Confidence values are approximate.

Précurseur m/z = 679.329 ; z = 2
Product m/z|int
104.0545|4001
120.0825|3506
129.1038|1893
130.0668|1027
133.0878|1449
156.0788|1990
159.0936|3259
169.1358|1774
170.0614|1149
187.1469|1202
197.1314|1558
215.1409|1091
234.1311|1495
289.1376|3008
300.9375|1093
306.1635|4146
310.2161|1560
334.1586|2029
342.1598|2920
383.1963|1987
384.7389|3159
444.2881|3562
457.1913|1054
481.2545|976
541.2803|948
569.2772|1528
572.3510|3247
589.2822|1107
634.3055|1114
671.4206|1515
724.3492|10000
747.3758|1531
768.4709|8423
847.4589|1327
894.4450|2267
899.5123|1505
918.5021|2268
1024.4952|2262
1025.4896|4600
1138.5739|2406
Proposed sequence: WFSNVPGLDWH - near certain, 99%
Elemental formula: C66H84N16O16; Intensity explained: 37%; Bond coverage: 5 of 10; Protein: Transporter substrate-binding domain-containing protein (KII88_05370, A0AB35FZY6); Residues: 273-283; Termini: one end was not made by the enzyme; Stretches of unproven order: W1-F2, S3-V5, P6-L8
Annotated peaks: 156.08 y1, 342.16 y2, 457.19 y3, 724.35 y6, 1024.50 y9, 334.16 b2, 634.31 b5, 306.16 a2, 383.20 int. PGLD, 569.28 int. PGLDW, 120.08 imm F, 159.09 imm W

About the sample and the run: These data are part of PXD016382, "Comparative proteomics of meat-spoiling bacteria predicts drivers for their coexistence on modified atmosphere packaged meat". Digested with trypsin. MS/MS on Q Exactive HF-X, fragmentation by HCD.